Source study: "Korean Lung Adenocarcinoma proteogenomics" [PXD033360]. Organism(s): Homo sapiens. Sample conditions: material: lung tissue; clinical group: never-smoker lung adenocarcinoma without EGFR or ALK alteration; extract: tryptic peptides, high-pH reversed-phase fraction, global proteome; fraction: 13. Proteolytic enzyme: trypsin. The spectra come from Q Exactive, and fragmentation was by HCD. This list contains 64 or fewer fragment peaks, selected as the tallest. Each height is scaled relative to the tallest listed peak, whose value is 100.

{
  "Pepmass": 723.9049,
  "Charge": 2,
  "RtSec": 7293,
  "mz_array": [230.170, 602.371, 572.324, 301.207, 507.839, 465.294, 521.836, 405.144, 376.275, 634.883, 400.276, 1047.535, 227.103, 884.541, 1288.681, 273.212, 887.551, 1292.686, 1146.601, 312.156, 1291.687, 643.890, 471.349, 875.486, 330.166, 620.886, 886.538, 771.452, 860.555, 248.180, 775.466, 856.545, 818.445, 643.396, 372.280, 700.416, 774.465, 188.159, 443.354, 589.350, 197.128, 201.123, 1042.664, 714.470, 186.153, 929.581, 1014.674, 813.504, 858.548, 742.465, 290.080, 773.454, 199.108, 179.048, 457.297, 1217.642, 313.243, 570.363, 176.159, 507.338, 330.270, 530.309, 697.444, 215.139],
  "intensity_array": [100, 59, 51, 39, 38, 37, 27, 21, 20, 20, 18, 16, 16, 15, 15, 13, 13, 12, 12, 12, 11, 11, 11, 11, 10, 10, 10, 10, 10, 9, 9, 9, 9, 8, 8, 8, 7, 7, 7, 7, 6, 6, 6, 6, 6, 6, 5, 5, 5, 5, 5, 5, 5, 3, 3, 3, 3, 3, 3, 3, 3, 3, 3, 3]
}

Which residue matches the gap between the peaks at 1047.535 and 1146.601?
Gap 99.066: valine (V), residue mass 99.068.

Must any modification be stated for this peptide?
Yes, specifically a TMT 6/10/11-plex tag on the N-terminus, a TMT 6/10/11-plex tag on K5 and carbamidomethylation on C9.

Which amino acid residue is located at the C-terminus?
Cysteine (C)

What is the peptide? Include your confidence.
[TMT6plex]-AVGDK[TMT6plex]LPEC[Carbamidomethyl] - 99%

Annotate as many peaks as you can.
179.048  y1
230.170  whole tag
273.212  a1
290.080  y2-H2O
301.207  b1
372.280  a2
400.276  b2
405.144  y3
457.297  b3
465.294  b5^2+
521.836  b6^2+
530.309  GDK[TMT6plex] internal
570.363  b7^2+
572.324  b4
634.883  b8^2+
643.396  GDK[TMT6plex]L internal
697.444  K[TMT6plex]LPE internal
875.486  y5
929.581  b5
1014.674  a6
1042.664  b6
1047.535  y7
1146.601  y8

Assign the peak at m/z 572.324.
The peak at m/z 572.324 is the ion b4, which here means the first 4 residues (AVGD), charge 1+.